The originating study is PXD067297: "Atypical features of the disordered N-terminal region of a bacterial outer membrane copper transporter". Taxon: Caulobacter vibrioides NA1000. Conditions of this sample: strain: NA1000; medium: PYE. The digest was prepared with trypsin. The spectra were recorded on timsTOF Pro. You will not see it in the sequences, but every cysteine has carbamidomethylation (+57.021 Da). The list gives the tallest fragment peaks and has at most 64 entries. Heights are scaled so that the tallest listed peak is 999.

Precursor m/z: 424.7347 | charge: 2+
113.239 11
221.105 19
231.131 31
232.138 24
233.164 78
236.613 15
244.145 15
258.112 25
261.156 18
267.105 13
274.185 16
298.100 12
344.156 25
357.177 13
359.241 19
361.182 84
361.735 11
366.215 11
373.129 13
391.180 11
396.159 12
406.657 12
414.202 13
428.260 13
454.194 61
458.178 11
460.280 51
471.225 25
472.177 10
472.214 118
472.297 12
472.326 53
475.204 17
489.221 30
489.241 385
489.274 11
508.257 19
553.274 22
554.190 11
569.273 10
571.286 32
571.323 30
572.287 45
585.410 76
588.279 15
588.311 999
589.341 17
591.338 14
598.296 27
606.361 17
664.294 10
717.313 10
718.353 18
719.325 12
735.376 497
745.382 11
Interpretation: LFVQEGR, probability 99%
Mods: none; Calculated mass: 847.4552 Da; Cleavages seen: 5 of 6; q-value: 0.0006; Precursor neutral mass: 847.455 Da; Order taken from the database: G6-R7
Explained peaks: 232.138 (y2), 233.164 (a2), 236.613 (y4-NH3 2+), 261.156 (b2), 344.156 (y3-NH3), 357.177 (int VQE), 361.182 (y3), 471.225 (y4-H2O), 472.214 (y4-NH3), 489.241 (y4), 571.286 (y5-NH3), 588.311 (y5), 718.353 (y6-NH3), 735.376 (y6)